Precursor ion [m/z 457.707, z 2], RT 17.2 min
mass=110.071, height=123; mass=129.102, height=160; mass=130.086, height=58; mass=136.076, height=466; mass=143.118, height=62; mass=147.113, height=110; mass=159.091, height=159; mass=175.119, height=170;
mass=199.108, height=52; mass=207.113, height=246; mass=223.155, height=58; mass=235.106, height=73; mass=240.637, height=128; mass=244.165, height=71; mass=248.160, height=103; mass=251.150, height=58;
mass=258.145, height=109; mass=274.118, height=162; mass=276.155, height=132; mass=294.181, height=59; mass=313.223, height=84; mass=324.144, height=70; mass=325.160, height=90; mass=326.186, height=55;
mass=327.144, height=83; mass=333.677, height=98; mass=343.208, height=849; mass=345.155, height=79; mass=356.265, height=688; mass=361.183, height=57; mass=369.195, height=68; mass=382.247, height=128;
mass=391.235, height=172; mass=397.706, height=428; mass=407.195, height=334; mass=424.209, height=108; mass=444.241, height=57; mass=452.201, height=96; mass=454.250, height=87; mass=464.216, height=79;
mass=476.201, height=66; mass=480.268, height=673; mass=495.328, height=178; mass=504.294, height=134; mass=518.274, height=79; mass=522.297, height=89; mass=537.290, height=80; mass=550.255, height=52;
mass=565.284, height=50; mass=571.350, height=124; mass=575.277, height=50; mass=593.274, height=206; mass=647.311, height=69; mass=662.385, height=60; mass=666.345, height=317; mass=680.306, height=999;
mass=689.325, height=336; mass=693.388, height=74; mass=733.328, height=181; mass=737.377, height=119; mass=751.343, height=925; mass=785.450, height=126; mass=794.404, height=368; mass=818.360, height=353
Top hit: YASWMEK
Assignment confidence: almost certain, 99%
Mods: none; Formula: C42H59N9O12S; Calculated monoisotopic mass: 913.4004 Da; Intensity explained: 36%; Cleavages seen: 6 of 6; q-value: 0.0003; Protein: ACT domain-containing protein (PPAR00522_LOCUS12570, A0A7S0V0Y4); Position in protein: 664-670; Neutral mass: 913.399 Da
Peak assignments: 147.11 = y1 +K | 276.16 = y2 +E | 407.20 = y3 +M | 593.27 = y4 +W | 680.31 = y5 +S | 751.34 = y6 +A | 235.11 = b2 +YA | 129.10 = y1-H2O | 130.09 = y1-NH3 | 258.15 = y2-H2O | 733.33 = y6-H2O | 207.11 = a2 | 327.14 = int ASW-H2O | 345.16 = int ASW | 136.08 = immonium Y | 159.09 = immonium W

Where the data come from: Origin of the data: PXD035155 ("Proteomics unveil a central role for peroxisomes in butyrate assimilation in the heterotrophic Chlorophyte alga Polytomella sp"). This one is from Polytomella sp. SAG 198.80. Recorded for this sample: strain: SAG 198.80; material: cells; medium: HBP medium with butyrate (1 gC/L); time: exponential growth phase. Digestion: trypsin. The mass spectrometer used for acquisition was Q Exactive HF.